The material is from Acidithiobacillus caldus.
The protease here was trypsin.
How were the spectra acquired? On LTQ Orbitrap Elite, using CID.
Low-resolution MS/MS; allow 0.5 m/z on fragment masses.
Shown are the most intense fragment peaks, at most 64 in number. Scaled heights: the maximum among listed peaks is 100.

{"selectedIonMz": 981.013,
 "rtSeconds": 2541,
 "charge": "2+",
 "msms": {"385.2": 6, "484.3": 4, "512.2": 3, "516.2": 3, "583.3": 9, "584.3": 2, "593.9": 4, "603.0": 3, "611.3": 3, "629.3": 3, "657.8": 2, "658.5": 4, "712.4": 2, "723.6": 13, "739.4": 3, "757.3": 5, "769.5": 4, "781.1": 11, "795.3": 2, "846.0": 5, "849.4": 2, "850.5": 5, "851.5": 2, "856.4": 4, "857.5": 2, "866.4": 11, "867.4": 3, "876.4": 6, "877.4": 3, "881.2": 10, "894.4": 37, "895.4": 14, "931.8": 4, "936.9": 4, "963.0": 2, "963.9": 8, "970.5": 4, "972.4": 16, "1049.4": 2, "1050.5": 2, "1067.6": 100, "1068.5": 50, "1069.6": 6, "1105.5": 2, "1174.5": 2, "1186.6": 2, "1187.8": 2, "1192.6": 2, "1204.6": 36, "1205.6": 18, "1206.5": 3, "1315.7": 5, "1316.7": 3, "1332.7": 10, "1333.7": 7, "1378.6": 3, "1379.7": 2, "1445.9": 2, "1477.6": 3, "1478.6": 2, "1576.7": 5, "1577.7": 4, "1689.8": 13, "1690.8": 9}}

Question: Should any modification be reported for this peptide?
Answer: No modification to report.

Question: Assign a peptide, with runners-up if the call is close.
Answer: VTAEDIQHPNSGEVVIPR (prob. 0.99)

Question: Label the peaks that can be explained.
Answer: {"y3": 385.2, "y4": 484.3, "b5": 516.2, "y5": 583.3, "y5 13C": 584.3, "y11²⁺": 603.0, "b6-H2O": 611.3, "b6": 629.3, "y6": 712.4, "y13²⁺": 723.6, "b7-H2O": 739.4, "b7": 757.3, "y7": 769.5, "y14²⁺": 781.1, "y8": 856.4, "y8 13C": 857.5, "a8": 866.4, "b8-H2O": 876.4, "y16²⁺": 881.2, "b8": 894.4, "b8 13C": 895.4, "y9": 970.5, "y10-NH3": 1050.5, "y10": 1067.6, "y10 13C": 1068.5, "b10": 1105.5, "b11-H2O": 1174.5, "y11-H2O": 1186.6, "y11-H2O 13C": 1187.8, "b11": 1192.6, "y11": 1204.6, "y11 13C": 1205.6, "y12-NH3": 1315.7, "y12-NH3 13C": 1316.7, "y12": 1332.7, "y12 13C": 1333.7, "b13": 1378.6, "b13 13C": 1379.7, "b14": 1477.6, "b14 13C": 1478.6, "b15": 1576.7, "b15 13C": 1577.7, "y15 or b16": 1689.8}

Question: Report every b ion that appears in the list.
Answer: b5, b6, b7, b8, b10, b11, b13, b14 and b15.

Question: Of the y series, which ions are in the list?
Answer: y3, y4, y5, y6, y7, y8, y9, y10, y11, y12, y13, y14 and y16.

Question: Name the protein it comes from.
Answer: DNA-directed RNA polymerase subunit beta' (rpoC, A0A1E7YXM4), residues 830 to 847.

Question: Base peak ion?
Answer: m/z 1067.6 is due to y10, that is, the last 10 residues (PNSGEVVIPR), charge 1+.